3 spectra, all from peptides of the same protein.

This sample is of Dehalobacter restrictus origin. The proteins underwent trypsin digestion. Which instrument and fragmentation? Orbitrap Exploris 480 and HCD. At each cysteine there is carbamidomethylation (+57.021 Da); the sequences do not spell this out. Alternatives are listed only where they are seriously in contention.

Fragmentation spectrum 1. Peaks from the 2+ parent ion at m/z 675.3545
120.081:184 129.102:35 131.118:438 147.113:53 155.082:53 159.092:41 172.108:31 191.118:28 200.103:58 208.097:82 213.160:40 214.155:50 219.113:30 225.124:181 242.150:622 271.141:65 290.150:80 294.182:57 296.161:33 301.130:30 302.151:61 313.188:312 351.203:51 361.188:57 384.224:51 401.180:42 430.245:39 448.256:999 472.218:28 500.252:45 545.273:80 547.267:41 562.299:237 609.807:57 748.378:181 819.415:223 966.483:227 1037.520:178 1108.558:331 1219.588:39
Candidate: LQAAFAWNPGFK, 99%
Identified fragments: 120.081 imm. F; 129.102 y1-H2O; 147.113 y1; 155.082 int PG; 159.092 imm. W; 172.108 int QA-CO; 191.118 int AF-CO; 200.103 int QA; 214.155 a2; 219.113 int AF; 225.124 b2-NH3; 242.150 b2; 271.141 int QAA; 290.150 int AAF; 294.182 y2; 296.161 b3-NH3; 301.130 int WN; 302.151 int PGF; 313.188 b3; 351.203 y3; 361.188 int AAFA; 384.224 b4; 430.245 y4-H2O; 448.256 y4; 545.273 y5-NH3; 562.299 y5; 748.378 y6; 819.415 y7; 966.483 y8; 1037.520 y9; 1108.558 y10; 1219.588 y11-NH3

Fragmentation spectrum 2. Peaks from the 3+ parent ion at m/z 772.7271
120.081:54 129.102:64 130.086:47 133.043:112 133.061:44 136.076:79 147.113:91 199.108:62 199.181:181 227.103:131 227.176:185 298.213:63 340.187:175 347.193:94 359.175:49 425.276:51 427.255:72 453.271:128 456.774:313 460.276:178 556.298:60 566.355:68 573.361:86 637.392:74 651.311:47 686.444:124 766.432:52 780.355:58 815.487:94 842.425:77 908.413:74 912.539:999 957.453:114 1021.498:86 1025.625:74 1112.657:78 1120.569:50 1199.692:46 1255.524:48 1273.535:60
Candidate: ILAEEGTGADCSSLPELILAEK, 99%
Identified fragments: 129.102 y1-H2O; 130.086 y1-NH3; 133.043 imm. C(cam); 147.113 y1; 199.108 int PE-CO; 199.181 a2; 227.103 int PE; 227.176 b2; 298.213 b3; 340.187 int LPE; 347.193 y3; 427.255 b4; 453.271 int LPEL; 456.774 y8²⁺; 460.276 y4; 556.298 b5; 566.355 int PELIL; 573.361 y5; 637.392 int PELILA; 686.444 y6; 815.487 y7; 842.425 b9; 912.539 y8; 957.453 b10; 1025.625 y9; 1112.657 y10; 1199.692 y11; 1273.535 b13-H2O
Looks chimeric with: VMQVIEEAGGAIVLQESCSGIK, 3+, precursor 773.40. Ions: 359.175 b3; 651.311 y6; 780.355 y7; 908.413 y8; 1021.498 y9; 1120.569 y10

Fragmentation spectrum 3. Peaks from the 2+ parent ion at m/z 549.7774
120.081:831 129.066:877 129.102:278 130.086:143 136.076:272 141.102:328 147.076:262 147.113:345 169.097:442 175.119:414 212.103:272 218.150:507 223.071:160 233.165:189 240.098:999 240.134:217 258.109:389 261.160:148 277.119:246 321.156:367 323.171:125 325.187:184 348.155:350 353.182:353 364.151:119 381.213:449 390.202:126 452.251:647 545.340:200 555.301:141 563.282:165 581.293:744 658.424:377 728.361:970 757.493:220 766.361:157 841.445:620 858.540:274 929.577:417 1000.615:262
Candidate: EQLFEAYAK, 99%
Identified fragments: 120.081 imm. F; 129.102 y1-H2O; 130.086 y1-NH3; 136.076 imm. Y; 147.113 y1; 218.150 y2; 233.165 int LF-CO; 240.098 b2-H2O; 258.109 b2; 261.160 int LF; 277.119 int FE; 348.155 int FEA; 353.182 b3-H2O; 364.151 int EAY; 381.213 y3; 390.202 int LFE; 452.251 y4; 563.282 y5-H2O; 581.293 y5; 728.361 y6; 841.445 y7

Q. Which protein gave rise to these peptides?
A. Diaminopimelate decarboxylase (lysA, A0A857DGJ6).

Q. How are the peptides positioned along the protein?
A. LQAAFAWNPGFK (39-50), ILAEEGTGADCSSLPELILAEK (66-87), EQLFEAYAK (167-175).

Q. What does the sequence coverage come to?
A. Coverage: 43 of 417 residues, 10%.